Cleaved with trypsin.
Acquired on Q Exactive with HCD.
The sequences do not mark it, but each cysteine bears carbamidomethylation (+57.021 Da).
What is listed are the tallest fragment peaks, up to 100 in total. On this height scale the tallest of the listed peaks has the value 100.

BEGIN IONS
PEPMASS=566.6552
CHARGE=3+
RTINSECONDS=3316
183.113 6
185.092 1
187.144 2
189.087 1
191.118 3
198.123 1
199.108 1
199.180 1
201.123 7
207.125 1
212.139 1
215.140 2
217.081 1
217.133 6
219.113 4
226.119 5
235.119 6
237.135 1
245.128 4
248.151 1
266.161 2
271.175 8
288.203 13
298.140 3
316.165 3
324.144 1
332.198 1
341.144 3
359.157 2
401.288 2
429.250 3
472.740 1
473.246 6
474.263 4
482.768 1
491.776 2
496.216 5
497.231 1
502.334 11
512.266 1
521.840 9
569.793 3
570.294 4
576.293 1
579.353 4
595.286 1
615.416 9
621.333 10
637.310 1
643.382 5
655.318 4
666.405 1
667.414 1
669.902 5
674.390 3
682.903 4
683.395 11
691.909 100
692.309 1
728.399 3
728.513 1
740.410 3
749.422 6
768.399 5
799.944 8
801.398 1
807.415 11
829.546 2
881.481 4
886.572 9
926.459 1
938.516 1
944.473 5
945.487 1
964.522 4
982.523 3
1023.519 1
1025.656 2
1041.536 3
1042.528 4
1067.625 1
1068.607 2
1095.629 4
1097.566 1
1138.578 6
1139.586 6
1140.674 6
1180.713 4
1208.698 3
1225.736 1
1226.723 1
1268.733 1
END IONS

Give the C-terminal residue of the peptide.
R (arginine).

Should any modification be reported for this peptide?
No, none.

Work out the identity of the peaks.
288.203 = y2 | 401.288 = y3 | 502.334 = y4 | 615.416 = y5 | 829.546 = y7 | 886.572 = y8 | 521.840 = y9²⁺ | 579.353 = y10²⁺ | 643.382 = y11²⁺ | 691.909 = y12²⁺ | 749.422 = y13²⁺ | 799.944 = y14²⁺ | 201.123 = b2 | 271.175 = y2-NH3 | 1140.674 = y10-NH3 | 1268.733 = y11-NH3 | 682.903 = y12-H2O²⁺ | 683.395 = y12-NH3²⁺ | 740.410 = y13-H2O²⁺ | 183.113 = b2-H2O | 298.140 = b3-H2O | 187.144 = internal TL-CO | 189.087 = internal TD-CO | 198.123 = internal PQ-CO | 215.140 = internal TL | 217.081 = internal TD | 226.119 = internal PQ | 341.144 = internal DPQ | 655.318 = internal PQDRGT

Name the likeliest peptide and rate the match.
* VTDPQDRGTLLTILR: 0.99
Likely also present: TPFALVHKDDPPHWFGELR (4+, m/z 566.29): 199.108 = b2 | 474.263 = y4 | 621.333 = y5 | 807.415 = y6 | 944.473 = y7 | 1138.578 = y9